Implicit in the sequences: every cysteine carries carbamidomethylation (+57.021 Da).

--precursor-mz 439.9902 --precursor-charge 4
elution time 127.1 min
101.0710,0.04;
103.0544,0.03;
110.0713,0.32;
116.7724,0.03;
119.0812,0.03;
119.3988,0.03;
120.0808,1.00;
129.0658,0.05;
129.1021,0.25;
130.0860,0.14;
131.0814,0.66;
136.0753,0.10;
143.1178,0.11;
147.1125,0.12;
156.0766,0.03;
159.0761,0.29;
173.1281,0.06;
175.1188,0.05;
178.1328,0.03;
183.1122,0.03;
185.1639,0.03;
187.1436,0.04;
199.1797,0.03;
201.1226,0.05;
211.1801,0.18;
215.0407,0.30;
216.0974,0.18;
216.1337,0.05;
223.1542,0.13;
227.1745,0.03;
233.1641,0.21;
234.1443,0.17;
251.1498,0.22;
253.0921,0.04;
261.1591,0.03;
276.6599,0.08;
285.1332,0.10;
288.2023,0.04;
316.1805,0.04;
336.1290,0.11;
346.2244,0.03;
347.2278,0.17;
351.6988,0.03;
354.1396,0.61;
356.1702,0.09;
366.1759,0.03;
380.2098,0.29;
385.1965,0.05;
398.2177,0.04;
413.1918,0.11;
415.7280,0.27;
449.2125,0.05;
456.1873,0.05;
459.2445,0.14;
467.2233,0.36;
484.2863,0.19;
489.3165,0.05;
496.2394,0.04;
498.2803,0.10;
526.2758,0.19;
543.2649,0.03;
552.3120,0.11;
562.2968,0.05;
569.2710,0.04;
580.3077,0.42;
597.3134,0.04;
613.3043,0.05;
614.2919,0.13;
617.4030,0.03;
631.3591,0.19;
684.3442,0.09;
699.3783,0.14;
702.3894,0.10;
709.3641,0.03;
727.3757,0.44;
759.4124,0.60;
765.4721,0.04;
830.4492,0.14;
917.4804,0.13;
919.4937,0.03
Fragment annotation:
147.1125	y1
234.1443	y2
347.2278	y3
484.2863	y4
631.3591	y5
316.1805	y5^2+
702.3894	y6
351.6988	y6^2+
759.4124	y7
380.2098	y7^2+
830.4492	y8
415.7280	y8^2+
917.4804	y9
459.2445	y9^2+
354.1396	b3
467.2233	b4
580.3077	b5
727.3757	b6
129.1021	y1-H2O
130.0860	y1-NH3
216.1337	y2-H2O
336.1290	b3-H2O
449.2125	b4-H2O
562.2968	b5-H2O
709.3641	b6-H2O
552.3120	a5
699.3783	a6
101.0710	internal AG-CO
129.0658	internal AG
131.0814	internal SA-CO
159.0761	internal SA
173.1281	internal IS-CO
183.1122	internal IS-H2O
199.1797	internal IL-CO
201.1226	internal IS
216.0974	internal SAG
223.1542	internal HI-CO
227.1745	internal IL
233.1641	internal LF-CO
251.1498	internal HI
253.0921	internal DH
261.1591	internal LF
285.1332	internal FH
356.1702	internal AFH
366.1759	internal DHI
398.2177	internal FHL
413.1918	internal GAFH
110.0713	immonium H
120.0808	immonium F
Assignment: TDHILFISAGAFHLSK (high)
Modified residues: none
Error: +0.5 ppm
Intensity explained: 81%
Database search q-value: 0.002
Measured neutral mass: 1755.932 Da

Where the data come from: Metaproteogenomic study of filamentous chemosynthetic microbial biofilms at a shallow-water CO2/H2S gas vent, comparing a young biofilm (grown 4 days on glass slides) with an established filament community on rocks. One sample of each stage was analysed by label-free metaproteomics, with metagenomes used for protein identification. Experimental condition: organism: microbial mat metagenome (Epsilon- and Gammaproteobacteria); material: filamentous microbial biofilm; setting: shallow-water marine gas vent, about 3 m depth; extract: total protein, Laemmli buffer and urea, in-gel trypsin digest; method: label-free nanoLC-MS/MS, C18, Q Exactive HF, data-dependent acquisition. Protease: trypsin.